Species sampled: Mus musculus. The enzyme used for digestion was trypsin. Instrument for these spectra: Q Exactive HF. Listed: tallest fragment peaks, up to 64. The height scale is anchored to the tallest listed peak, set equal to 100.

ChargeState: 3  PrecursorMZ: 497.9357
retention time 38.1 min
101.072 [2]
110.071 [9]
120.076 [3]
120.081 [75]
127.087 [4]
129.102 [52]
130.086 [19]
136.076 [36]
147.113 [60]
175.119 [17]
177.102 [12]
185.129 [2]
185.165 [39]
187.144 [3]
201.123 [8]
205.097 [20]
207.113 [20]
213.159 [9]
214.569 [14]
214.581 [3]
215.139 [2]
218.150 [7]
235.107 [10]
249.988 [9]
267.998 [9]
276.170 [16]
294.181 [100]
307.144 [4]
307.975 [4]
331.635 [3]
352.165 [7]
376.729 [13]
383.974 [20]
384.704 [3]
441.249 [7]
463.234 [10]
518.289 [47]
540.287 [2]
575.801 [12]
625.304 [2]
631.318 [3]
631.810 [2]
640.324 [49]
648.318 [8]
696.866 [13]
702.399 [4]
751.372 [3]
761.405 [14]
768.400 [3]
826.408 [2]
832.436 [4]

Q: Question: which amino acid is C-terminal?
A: Arginine, R.

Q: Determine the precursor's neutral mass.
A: Using (m/z − 1.00728) × 3, the mass is 1490.785 Da.

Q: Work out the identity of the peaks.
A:
* 175.119 = y1 +R
* 376.729 = y6++
* 441.249 = y7++ +E
* 518.289 = y9++ +GP
* 575.801 = y10++ +D
* 640.324 = y11++ +E
* 696.866 = y12++ +I
* 213.159 = b2 +VI
* 631.318 = y11-H2O++
* 631.810 = y11-NH3++
* 185.165 = a2

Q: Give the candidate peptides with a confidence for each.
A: VIEDGPEPRPNLR (0.99)

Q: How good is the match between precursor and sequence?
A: The deviation from the calculated m/z of 497.9353 is +0.8 ppm.

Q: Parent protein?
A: RNA helicase aquarius (Aqr, Q8CFQ3), residues 607 to 619.